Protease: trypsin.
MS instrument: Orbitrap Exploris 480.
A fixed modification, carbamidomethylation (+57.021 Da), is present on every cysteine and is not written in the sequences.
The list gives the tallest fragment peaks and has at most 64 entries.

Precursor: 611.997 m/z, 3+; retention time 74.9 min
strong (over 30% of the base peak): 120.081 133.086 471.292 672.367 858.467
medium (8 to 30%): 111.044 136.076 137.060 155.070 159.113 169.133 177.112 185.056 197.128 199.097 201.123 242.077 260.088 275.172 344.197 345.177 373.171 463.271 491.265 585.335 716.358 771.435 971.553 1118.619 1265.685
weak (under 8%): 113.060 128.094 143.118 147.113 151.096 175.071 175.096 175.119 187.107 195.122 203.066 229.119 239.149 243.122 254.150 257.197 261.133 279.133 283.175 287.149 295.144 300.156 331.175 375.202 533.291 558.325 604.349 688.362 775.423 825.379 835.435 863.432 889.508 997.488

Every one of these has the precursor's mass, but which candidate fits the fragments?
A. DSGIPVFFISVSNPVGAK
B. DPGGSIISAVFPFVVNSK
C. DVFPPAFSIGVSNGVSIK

Answer: A (DSGIPVFFISVSNPVGAK).

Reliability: 99%
Ions assigned: 147.113: y(1); 275.172: y(3); 471.292: y(5); 585.335: y(6); 672.367: y(7); 771.435: y(8); 858.467: y(9); 971.553: y(10); 1118.619: y(11); 1265.685: y(12); 203.066: b(2); 260.088: b(3); 373.171: b(4); 716.358: b(7); 863.432: b(8); 201.123: y(2)-NH3; 185.056: b(2)-H2O; 242.077: b(3)-H2O; 175.071: a(2); 345.177: a(4); 688.362: a(7); 835.435: a(8); 159.113: int. SV-CO; 169.133: int. PV-CO; 187.107: int. SV; 197.128: int. PV; 254.150: int. PVG; 295.144: int. FF; 344.197: int. PVF; 491.265: int. PVFF; 604.349: int. PVFFI; 120.081: immonium F